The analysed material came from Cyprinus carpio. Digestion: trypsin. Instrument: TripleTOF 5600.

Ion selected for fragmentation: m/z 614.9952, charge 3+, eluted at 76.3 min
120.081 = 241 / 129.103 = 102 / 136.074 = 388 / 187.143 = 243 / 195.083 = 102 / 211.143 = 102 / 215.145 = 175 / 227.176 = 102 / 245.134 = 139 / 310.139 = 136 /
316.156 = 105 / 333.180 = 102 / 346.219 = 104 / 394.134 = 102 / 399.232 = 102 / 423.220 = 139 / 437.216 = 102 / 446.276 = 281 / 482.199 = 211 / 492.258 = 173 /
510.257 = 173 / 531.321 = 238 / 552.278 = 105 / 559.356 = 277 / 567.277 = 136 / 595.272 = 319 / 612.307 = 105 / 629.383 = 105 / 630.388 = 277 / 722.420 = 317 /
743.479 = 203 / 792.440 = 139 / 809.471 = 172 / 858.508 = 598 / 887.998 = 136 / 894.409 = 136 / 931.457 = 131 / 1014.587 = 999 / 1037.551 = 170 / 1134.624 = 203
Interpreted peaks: 136.07 is Y immonium; 310.14 is internal PPD; 316.16 is y3-NH3; 446.28 is y4; 482.20 is b6-NH3; 510.26 is internal PPDLS; 559.36 is y5; 595.27 is b7-NH3; 612.31 is b7; 722.42 is y6; 792.44 is y7-NH3; 1037.55 is y9; 1134.62 is y10
Assignment: AANNGALPPDLSYIISAR [fairly high]
Modifications: none; Intensity explained: 35%; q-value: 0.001; Observed mass: 1841.964 Da; Order taken from the database: A1-L7, D10-S12, I15-R18